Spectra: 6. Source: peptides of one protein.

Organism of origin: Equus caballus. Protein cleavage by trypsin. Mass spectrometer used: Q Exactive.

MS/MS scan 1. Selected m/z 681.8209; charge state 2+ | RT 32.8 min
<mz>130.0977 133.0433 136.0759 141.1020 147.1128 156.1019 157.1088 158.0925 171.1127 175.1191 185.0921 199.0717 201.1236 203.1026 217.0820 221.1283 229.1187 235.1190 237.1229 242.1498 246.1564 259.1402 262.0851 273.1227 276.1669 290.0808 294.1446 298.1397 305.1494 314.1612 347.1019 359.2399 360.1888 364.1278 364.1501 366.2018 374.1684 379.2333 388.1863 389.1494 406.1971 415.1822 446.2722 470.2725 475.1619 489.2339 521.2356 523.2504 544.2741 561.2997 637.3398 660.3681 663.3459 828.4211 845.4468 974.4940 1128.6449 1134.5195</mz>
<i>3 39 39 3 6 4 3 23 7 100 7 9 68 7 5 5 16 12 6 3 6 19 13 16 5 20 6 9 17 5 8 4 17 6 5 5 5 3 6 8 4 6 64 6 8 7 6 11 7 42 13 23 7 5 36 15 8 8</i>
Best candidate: DIC[+57.0215]EGQVN[+0.9840]SLAR
Conf.: 99%
Also possible: none in contention
Annotation: 133.0433 (imm(C(cam))), 157.1088 (y1-H2O), 158.0925 (y1-NH3), 175.1191 (y1), 201.1236 (a2), 229.1187 (b2), 246.1564 (y2), 262.0851 (int(C[+57.0215]E-CO)), 290.0808 (int(C[+57.0215]E)), 347.1019 (int(C[+57.0215]EG)), 359.2399 (y3), 389.1494 (b3), 446.2722 (y4), 475.1619 (int(C[+57.0215]EGQ)), 544.2741 (y5-NH3), 561.2997 (y5), 660.3681 (y6), 828.4211 (y8-NH3), 845.4468 (y8), 974.4940 (y9), 1134.5195 (y10)

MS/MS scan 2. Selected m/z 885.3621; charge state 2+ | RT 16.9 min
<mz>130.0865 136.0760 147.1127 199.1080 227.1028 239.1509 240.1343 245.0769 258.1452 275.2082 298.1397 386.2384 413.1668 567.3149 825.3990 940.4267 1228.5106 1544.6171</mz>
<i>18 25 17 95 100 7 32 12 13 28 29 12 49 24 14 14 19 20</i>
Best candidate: PEADEC[+57.0215]QDEEYEKK
Conf.: 99%
Also possible: none in contention
Annotation: 130.0865 (y1-NH3), 136.0760 (imm(Y)), 147.1127 (y1), 199.1080 (a2), 227.1028 (b2), 240.1343 (int(EK-H2O)), 245.0769 (int(DE)), 258.1452 (int(EK)), 275.2082 (y2), 298.1397 (b3), 386.2384 (y3-H2O), 413.1668 (b4), 567.3149 (y4), 825.3990 (y6), 940.4267 (y7), 1228.5106 (y9)

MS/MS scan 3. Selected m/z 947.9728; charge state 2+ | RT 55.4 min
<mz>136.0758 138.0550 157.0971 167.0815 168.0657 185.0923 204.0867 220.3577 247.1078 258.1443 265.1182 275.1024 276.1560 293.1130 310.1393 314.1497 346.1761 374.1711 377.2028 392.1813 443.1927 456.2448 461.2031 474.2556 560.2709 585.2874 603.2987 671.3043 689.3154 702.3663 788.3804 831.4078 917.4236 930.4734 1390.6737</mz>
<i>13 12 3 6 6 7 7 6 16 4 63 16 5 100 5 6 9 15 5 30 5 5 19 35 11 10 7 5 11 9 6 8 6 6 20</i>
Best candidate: EYVLPSFEVQ[+0.9840]VEPTEK
Conf.: 99%
Also possible: none in contention
Annotation: 136.0758 (imm(Y)), 157.0971 (int(PS-CO)), 167.0815 (int(PS-H2O)), 185.0923 (int(PS)), 258.1443 (y2-H2O), 265.1182 (a2), 275.1024 (b2-H2O), 276.1560 (y2), 293.1130 (b2), 374.1711 (b3-H2O), 377.2028 (y3), 392.1813 (b3), 456.2448 (y4-H2O), 461.2031 (int(PSFE)), 474.2556 (y4), 560.2709 (int(PSFEV)), 585.2874 (y5-H2O), 603.2987 (y5), 689.3154 (int(PSFEVQ[+0.9840])), 702.3663 (y6), 831.4078 (y7), 930.4734 (y8), 1390.6737 (y12)

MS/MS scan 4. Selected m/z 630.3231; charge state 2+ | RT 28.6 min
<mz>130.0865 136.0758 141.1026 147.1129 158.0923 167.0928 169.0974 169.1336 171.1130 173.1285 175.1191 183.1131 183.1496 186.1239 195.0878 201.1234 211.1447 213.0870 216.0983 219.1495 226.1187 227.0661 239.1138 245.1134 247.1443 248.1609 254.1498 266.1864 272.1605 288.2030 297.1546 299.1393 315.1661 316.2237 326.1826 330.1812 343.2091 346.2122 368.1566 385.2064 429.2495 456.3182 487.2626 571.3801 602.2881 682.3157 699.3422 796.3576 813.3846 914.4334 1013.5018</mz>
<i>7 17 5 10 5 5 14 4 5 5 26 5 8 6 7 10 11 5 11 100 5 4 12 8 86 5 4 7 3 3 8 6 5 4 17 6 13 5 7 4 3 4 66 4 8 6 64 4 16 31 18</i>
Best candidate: VFVTNPDGSPAR
Conf.: 99%
Also possible: none in contention
Annotation: 141.1026 (int(PA-CO)), 158.0923 (y1-NH3), 169.0974 (int(PA)), 173.1285 (int(VT-CO)), 175.1191 (y1), 183.1131 (int(VT-H2O)), 201.1234 (int(VT)), 213.0870 (int(PD)), 216.0983 (int(TN)), 219.1495 (a2), 247.1443 (b2), 297.1546 (int(VTN-H2O)), 315.1661 (int(VTN)), 326.1826 (y3-NH3), 343.2091 (y3), 346.2122 (b3), 429.2495 (b4-H2O), 487.2626 (y5), 602.2881 (y6), 682.3157 (y7-NH3), 699.3422 (y7), 796.3576 (y8-NH3), 813.3846 (y8), 914.4334 (y9), 1013.5018 (y10)

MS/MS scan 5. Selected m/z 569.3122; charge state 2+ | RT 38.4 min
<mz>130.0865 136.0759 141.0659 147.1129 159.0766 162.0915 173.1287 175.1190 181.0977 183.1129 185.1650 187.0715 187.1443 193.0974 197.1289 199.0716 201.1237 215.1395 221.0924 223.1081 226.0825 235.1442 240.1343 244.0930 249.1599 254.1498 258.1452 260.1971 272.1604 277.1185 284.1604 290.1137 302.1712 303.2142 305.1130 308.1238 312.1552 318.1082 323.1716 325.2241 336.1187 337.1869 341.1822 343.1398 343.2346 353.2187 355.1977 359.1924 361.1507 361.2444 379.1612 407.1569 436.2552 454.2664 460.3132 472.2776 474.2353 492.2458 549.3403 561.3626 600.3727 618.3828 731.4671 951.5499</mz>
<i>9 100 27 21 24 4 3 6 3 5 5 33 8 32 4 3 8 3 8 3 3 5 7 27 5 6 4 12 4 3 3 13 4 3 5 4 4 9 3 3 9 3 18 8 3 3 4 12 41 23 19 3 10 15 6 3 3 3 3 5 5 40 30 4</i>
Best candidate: AN[+0.9840]GYLGTVTIK
Conf.: 98%
Also possible: none in contention
Annotation: 130.0865 (y1-NH3), 136.0759 (imm(Y)), 147.1129 (y1), 159.0766 (a2), 173.1287 (int(TV-CO)), 183.1129 (int(TV-H2O)), 187.0715 (b2), 187.1443 (int(TI-CO)), 193.0974 (int(GY-CO)), 197.1289 (int(TI-H2O)), 201.1237 (int(TV)), 215.1395 (int(TI)), 221.0924 (int(GY)), 226.0825 (b3-H2O), 240.1343 (int(GTV-H2O)), 244.0930 (b3), 254.1498 (int(LGT-H2O)), 258.1452 (int(GTV)), 260.1971 (y2), 272.1604 (int(LGT)), 284.1604 (int(TVT-H2O)), 302.1712 (int(TVT)), 336.1187 (int(N[+0.9840]GY)), 343.2346 (y3-H2O), 359.1924 (int(GTVT)), 361.2444 (y3), 379.1612 (a4), 407.1569 (b4), 460.3132 (y4), 561.3626 (y5), 600.3727 (y6-H2O), 618.3828 (y6), 731.4671 (y7), 951.5499 (y9)

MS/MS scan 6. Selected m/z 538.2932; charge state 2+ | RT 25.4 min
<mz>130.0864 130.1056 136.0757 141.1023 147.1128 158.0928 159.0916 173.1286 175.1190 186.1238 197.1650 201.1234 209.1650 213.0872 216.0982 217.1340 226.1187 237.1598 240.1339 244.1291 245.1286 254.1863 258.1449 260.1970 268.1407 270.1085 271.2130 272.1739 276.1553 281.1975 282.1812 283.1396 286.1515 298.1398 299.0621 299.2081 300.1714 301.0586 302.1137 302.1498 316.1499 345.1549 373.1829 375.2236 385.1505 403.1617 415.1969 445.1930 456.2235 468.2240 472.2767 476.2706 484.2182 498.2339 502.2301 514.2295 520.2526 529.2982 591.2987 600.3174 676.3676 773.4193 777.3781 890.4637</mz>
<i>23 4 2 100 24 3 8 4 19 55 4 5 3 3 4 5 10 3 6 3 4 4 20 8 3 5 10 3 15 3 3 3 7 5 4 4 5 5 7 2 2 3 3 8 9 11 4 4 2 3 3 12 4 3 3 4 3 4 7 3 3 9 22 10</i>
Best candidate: [+57.0215]-KIWDTVEK
Conf.: 85%
Also possible: K[+57.0215]IWDTVEK (prob. 5%)
Annotation for the leading candidate: 130.0864 (y1-NH3), 147.1128 (y1), 159.0916 (imm(W)), 173.1286 (int(TV-CO)), 186.1238 (b1), 201.1234 (int(TV)), 258.1449 (y2-H2O), 271.2130 (a2), 272.1739 (int(IW-CO)), 276.1553 (y2), 281.1975 (b2-H2O), 282.1812 (b2-NH3), 298.1398 (int(DTV-H2O)), 299.2081 (b2), 300.1714 (int(IW)), 302.1137 (int(WD)), 316.1499 (int(DTV)), 375.2236 (y3), 385.1505 (int(WDT-H2O)), 403.1617 (int(WDT)), 415.1969 (int(IWD)), 445.1930 (int(DTVE)), 476.2706 (y4), 502.2301 (int(WDTV)), 591.2987 (y5), 600.3174 (b4), 777.3781 (y6), 890.4637 (y7)

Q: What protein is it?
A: Complement C3 (C3, A0A9L0RG95).